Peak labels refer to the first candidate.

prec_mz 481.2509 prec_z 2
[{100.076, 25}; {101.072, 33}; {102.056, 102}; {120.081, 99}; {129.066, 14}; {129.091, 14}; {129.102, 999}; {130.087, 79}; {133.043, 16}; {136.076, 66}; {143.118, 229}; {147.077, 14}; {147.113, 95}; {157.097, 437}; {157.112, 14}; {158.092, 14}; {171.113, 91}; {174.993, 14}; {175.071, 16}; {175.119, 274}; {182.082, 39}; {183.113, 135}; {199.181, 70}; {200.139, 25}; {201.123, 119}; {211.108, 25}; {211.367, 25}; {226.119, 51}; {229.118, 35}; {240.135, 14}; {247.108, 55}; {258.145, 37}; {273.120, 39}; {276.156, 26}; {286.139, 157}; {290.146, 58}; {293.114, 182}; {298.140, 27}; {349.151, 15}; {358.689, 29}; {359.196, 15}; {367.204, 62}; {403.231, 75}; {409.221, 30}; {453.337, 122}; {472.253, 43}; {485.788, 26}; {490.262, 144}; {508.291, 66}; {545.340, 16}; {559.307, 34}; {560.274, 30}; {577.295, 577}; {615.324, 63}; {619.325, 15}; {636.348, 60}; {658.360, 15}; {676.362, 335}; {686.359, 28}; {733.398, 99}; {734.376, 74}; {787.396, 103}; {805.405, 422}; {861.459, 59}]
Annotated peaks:
a2 129.102
y5 577.295
b2 157.097
y7 805.405
y6 676.362
y1 175.119
b3 286.139
y4 490.262
int. SL-H2O 183.113
int. SL 201.123
imm E 102.056
y3 403.231
y2 290.146
y4-H2O 472.253
y2-NH3 273.120
a3 258.145
int. VE 229.118
int. VE-H2O 211.108
int. SS 175.071
int. SS-CO 147.077
y1-NH3 158.092
Rank 1: GVEVSSLDR
Conf.: confident
Molecular formula: C39H68N12O16
Theoretical neutral mass: 960.4876 Da
Share of listed intensity explained: 64%
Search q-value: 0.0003
From protein: V-type ATP synthase alpha chain (atpA, Q184E7)
Observed mass: 960.487 Da
Order not shown by the fragments: G1-V2

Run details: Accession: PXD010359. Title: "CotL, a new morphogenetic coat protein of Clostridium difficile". Origin (species): Clostridioides difficile 630. Sample details: strain: 630; material: spores; extract: total spore proteins, urea 8 M. Proteolysis: trypsin. The mass spectrometer used was Q Exactive HF, with HCD as the fragmentation method.